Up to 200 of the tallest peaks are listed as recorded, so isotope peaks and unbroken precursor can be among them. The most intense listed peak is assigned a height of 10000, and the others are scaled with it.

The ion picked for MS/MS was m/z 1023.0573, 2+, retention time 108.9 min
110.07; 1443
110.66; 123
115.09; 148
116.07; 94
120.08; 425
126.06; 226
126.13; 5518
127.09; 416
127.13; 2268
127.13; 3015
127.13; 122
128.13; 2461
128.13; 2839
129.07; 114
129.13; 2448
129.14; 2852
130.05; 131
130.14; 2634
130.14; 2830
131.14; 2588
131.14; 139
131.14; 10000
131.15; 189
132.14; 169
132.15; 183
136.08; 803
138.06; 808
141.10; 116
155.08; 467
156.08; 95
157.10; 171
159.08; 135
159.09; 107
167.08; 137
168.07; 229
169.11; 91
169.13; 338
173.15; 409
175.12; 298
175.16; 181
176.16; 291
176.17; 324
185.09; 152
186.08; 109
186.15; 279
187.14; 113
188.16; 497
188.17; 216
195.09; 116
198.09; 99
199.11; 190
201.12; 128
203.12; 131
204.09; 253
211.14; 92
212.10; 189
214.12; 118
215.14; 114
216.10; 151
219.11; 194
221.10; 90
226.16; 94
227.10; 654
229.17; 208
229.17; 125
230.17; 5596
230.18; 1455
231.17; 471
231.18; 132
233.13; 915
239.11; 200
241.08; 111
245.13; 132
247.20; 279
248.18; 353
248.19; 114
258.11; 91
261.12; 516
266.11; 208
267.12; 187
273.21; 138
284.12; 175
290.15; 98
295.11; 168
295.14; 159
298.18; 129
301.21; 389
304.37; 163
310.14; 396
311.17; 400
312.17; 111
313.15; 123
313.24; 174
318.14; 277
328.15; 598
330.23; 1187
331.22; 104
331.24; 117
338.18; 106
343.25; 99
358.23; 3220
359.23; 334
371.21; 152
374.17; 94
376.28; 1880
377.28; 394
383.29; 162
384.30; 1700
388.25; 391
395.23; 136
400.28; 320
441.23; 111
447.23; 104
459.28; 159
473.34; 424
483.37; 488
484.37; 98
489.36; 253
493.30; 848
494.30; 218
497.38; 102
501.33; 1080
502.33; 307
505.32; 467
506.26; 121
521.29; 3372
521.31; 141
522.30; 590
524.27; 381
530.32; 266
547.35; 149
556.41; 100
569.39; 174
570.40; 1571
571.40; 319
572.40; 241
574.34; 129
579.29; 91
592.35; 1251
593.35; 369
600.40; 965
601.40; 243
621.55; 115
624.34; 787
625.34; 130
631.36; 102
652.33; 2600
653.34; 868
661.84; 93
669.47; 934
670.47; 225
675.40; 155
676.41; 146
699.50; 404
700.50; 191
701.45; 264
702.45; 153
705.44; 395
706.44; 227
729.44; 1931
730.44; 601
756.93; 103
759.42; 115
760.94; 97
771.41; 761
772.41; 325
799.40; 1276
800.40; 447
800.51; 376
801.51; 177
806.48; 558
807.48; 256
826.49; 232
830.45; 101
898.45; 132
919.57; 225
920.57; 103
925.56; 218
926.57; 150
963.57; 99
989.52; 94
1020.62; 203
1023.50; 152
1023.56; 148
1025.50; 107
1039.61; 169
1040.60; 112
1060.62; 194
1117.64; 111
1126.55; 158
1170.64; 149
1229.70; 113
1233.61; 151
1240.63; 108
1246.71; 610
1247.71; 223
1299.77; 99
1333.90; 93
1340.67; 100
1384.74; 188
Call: (tmt)-QYMFPETLTISEK(tmt) 0.99
Formula: C88[13C]8H151N17[15N]2O27S
Precursor mass error: +2.1 ppm
Backbone bonds with an ion: 11 of 12
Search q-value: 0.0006
What each peak is: 120.08 immonium F, 126.13 tag reporter, 127.13 tag reporter, 127.13 tag reporter, 127.13 tag reporter, 128.13 tag reporter, 128.13 tag reporter, 129.13 tag reporter, 129.14 tag reporter, 130.14 tag reporter, 130.14 tag reporter, 131.14 tag reporter, 131.14 tag reporter, 131.14 tag reporter, 131.15 tag reporter, 132.15 tag reporter isotope, 136.08 immonium Y, 230.17 tag ion, 231.17 tag ion isotope, 310.14 int(PET-H2O), 328.15 int(PET), 330.23 a1, 331.24 a1 isotope, 358.23 b1, 359.23 b1 isotope, 374.17 int(FPE), 376.28 y1, 377.28 y1 isotope, 441.23 int(PETL), 493.30 a2, 494.30 a2 isotope, 505.32 y2, 521.29 b2, 522.30 b2 isotope, 574.34 y3-H2O, 592.35 y3, 593.35 y3 isotope, 624.34 a3, 625.34 a3 isotope, 652.33 b3, 653.34 b3 isotope, 705.44 y4, 706.44 y4 isotope, 771.41 a4, 772.41 a4 isotope, 799.40 b4, 800.40 b4 isotope, 806.48 y5, 807.48 y5 isotope, 919.57 y6, 920.57 y6 isotope, 1020.62 y7, 1025.50 b6, 1126.55 b7, 1246.71 y9, 1247.71 y9 isotope, 1340.67 b9

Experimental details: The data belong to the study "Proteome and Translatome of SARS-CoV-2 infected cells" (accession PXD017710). Taxon: Homo sapiens. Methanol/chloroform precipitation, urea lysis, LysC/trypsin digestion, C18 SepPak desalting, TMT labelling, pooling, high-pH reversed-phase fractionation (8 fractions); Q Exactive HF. Sample conditions: run type: fraction series; material: cells; fraction: 5. enzyme=trypsin. Fragment spectra were generated by HCD and measured on Q Exactive HF.